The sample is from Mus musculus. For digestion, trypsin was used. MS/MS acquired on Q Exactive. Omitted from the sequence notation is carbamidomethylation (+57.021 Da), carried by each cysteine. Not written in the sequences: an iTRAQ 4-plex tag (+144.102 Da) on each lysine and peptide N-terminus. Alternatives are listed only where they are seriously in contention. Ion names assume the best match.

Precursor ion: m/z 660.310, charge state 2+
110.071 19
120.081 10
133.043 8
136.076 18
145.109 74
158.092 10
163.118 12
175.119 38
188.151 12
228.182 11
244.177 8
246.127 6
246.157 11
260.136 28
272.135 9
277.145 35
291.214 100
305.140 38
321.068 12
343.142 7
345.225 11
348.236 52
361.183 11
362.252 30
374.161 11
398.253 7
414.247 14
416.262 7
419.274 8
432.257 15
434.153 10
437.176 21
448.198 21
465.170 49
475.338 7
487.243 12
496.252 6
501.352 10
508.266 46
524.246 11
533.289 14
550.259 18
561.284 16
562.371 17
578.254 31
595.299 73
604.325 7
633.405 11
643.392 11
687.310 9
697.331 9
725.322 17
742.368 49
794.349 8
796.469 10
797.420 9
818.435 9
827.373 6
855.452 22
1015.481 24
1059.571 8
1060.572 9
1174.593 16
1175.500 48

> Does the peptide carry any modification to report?
None to report.

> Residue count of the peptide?
The peptide is 8 residues long.

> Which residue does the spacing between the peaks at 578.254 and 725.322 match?
The two peaks differ by 147.068; this matches phenylalanine (F), residue mass 147.068.

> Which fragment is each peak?
120.08 [Imm-F] | 133.04 [Imm-C(cam)] | 145.11 [intact tag] | 277.15 [a1] | 291.21 [y1] | 305.14 [b1] | 348.24 [y2] | 437.18 [a2] | 465.17 [b2] | 508.27 [y3] | 550.26 [a3] | 578.25 [b3] | 595.30 [y4] | 697.33 [a4] | 725.32 [b4] | 742.37 [y5] | 794.35 [b5-H2O] | 855.45 [y6] | 1015.48 [y7]

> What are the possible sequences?
CCLFSCGK
Match confidence: 99%

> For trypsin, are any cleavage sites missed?
The peptide contains none.